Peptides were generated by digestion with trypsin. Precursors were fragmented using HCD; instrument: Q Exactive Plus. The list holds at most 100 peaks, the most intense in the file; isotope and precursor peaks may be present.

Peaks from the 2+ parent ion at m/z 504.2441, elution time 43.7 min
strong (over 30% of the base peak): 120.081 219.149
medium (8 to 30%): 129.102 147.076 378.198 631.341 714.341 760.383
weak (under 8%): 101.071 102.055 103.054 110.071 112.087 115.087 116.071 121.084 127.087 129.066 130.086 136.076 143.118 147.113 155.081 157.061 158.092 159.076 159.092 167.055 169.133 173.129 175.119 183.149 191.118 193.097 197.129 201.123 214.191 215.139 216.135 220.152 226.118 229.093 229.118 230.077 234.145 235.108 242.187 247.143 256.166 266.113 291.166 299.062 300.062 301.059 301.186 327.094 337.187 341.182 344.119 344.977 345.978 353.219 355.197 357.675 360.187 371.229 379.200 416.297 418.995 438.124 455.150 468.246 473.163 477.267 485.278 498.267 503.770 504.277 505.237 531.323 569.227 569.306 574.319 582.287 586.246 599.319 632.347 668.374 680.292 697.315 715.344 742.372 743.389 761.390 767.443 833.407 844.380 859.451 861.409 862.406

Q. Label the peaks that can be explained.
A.
120.081: immonium F
714.341: b6
147.076: y2
121.084: immonium F iso1
715.344: b6 iso1
582.287: b5-NH3
371.229: b3
102.055: immonium E
697.315: b6-NH3
242.187: b2
599.319: b5
344.119: internal NND
861.409: b7
468.246: b4-NH3
229.093: internal NN
129.066: y2-H2O
844.380: b7-NH3
353.219: b3-H2O
230.077: internal ND
473.163: internal ENND
214.191: a2
357.675: b6++
862.406: b7 iso1

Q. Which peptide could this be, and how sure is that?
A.
- KLENNDFAG: firm